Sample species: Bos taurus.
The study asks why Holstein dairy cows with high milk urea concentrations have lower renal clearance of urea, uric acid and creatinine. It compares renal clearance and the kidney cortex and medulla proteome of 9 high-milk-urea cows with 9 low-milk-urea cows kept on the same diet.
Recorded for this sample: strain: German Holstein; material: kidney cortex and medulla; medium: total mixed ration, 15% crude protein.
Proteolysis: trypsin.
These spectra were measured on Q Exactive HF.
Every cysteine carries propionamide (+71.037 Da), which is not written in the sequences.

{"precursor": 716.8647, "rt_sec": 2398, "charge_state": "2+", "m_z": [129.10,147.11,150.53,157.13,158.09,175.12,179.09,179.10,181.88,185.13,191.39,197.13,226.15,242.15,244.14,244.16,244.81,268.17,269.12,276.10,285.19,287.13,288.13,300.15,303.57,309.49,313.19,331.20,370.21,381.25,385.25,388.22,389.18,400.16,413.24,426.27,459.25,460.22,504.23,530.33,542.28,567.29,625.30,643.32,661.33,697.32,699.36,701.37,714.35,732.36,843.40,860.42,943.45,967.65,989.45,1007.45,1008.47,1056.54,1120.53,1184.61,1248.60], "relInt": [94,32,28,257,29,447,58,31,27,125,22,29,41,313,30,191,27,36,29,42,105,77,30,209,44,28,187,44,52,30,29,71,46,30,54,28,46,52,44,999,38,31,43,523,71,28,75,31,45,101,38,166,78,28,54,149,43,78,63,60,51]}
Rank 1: ALGALM[Oxidation]QAW[Oxidation]AGSPK
How sure: good, 90%
Elemental formula: C63H101N17O19S | Precursor error: -2.2 ppm | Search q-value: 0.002 | Source protein: D-3-phosphoglycerate dehydrogenase (PHGDH, Q5EAD2) | Protein's organism: Bos taurus | Observed mass: 1431.715 Da | Order not fixed by the main ion series: A1-L2
Peak annotations: 643.32 y(6)-18 | 242.15 b(3) | 157.13 a(2) | 244.16 y(2) | 313.19 b(4) | 860.42 y(8) | 1007.45 y(9) | 185.13 b(2) | 285.19 a(4) | 732.36 y(7) | 129.10 y(1)-18 | 1056.54 y(10)-64 | 943.45 y(9)-64 | 388.22 y(4) | 661.33 y(6) | 1120.53 y(10) | 989.45 y(9)-18 | 460.22 int. ALM[Oxidation]Q | 370.21 y(4)-18 | 1248.60 y(12) | 389.18 int. LM[Oxidation]Q | 459.25 y(5) | 714.35 y(7)-18 | 331.20 y(3) | 504.23 y(9)^2 | 276.10 int. M[Oxidation]Q | 226.15 y(2)-18 | 843.40 y(8)-17 | 147.11 y(1) | 701.37 b(7) | 426.27 b(5)